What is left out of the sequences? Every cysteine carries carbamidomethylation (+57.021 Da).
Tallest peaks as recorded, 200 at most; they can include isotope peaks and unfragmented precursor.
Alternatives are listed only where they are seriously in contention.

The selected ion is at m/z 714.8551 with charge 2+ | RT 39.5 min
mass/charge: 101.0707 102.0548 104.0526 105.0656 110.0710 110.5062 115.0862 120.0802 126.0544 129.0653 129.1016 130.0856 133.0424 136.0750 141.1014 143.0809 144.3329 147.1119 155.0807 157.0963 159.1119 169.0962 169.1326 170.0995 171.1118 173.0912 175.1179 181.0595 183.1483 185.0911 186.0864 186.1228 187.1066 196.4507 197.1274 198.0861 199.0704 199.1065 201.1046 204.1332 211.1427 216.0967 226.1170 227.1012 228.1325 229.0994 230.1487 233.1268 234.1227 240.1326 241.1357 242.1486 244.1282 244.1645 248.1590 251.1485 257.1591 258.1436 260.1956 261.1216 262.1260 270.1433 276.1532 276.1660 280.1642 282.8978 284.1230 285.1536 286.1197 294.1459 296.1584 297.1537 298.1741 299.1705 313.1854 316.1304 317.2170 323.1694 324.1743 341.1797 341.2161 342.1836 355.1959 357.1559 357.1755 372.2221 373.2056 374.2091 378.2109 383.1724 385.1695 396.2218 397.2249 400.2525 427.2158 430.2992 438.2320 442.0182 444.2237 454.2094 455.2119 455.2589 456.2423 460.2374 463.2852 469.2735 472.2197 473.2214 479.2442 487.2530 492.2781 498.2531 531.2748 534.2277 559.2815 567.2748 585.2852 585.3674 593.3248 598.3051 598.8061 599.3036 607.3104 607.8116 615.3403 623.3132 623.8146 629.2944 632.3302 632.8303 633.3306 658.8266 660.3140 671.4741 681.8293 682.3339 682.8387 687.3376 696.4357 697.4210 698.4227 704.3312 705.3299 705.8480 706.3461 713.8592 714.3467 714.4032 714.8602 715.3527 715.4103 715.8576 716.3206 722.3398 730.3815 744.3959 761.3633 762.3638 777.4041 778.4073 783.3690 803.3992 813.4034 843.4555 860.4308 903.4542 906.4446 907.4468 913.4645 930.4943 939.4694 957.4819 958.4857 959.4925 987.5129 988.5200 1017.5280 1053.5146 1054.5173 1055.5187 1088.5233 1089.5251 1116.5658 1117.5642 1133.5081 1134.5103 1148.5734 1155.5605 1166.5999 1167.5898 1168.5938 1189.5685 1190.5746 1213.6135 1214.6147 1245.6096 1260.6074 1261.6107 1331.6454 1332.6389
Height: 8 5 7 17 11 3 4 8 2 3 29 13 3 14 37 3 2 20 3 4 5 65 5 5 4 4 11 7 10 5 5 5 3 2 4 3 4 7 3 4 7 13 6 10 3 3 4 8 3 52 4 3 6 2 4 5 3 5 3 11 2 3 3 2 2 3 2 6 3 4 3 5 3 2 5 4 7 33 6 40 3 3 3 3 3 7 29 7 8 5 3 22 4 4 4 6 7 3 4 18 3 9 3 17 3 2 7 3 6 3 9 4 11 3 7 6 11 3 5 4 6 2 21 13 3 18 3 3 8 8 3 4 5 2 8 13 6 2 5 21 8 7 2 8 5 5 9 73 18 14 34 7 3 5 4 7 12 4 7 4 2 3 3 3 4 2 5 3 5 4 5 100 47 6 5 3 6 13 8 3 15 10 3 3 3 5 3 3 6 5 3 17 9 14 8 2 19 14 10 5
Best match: PAATMPVTEASPEK - good, 90%
Theoretical neutral mass: 1427.6966 Da; Precursor error: -0.7 ppm; Intensity explained: 49%; Bond coverage: 13 of 13; Residues whose order the peaks leave open: none
Peaks accounted for: 147.1119 = y1, 276.1532 = y2, 373.2056 = y3, 460.2374 = y4, 531.2748 = y5, 660.3140 = y6, 761.3633 = y7, 860.4308 = y8, 957.4819 = y9, 479.2442 = y9^2, 1088.5233 = y10, 1189.5685 = y11, 1260.6074 = y12, 1331.6454 = y13, 169.0962 = b2, 240.1326 = b3, 341.1797 = b4, 472.2197 = b5, 129.1016 = y1-H2O, 130.0856 = y1-NH3, 258.1436 = y2-H2O, 355.1959 = y3-H2O, 939.4694 = y9-H2O, 323.1694 = b4-H2O, 454.2094 = b5-H2O, 141.1014 = a2, 313.1854 = a4, 444.2237 = a5, 705.8480 = prec-H2O^2, 115.0862 = AA-CO internal, 143.0809 = AA internal, 155.0807 = AT-H2O internal, 157.0963 = SP-CO internal, 169.1326 = PV-CO internal, 173.0912 = AT internal, 185.0911 = SP internal, 197.1274 = PV internal, 199.1065 = PE-CO internal, 201.1046 = MP-CO internal, 226.1170 = AAT-H2O internal, 227.1012 = PE internal, 229.0994 = MP internal, 244.1282 = AAT internal, 280.1642 = PVT-H2O internal, 298.1741 = PVT internal, 385.1695 = EASP internal, 427.2158 = PVTE internal, 498.2531 = PVTEA internal, 585.2852 = PVTEAS internal, 102.0548 = Imm-E, 104.0526 = Imm-M, 170.0995 = b2 13C, 241.1357 = b3 13C, 324.1743 = b4-H2O 13C, 342.1836 = b4 13C, 374.2091 = y3 13C, 455.2119 = b5-H2O 13C, 473.2214 = b5 13C, 706.3461 = prec-H2O^2 13C, 762.3638 = y7 13C, 958.4857 = y9 13C, 959.4925 = y9 13C2, 1089.5251 = y10 13C, 1190.5746 = y11 13C, 1261.6107 = y12 13C, 1332.6389 = y13 13C

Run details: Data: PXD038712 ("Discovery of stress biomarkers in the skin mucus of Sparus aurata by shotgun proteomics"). This sample is of Sparus aurata origin. Conditions of this sample: material: skin mucus; treatment: hypoxia. Proteins were digested with trypsin. Measurements were performed with Q Exactive as the instrument.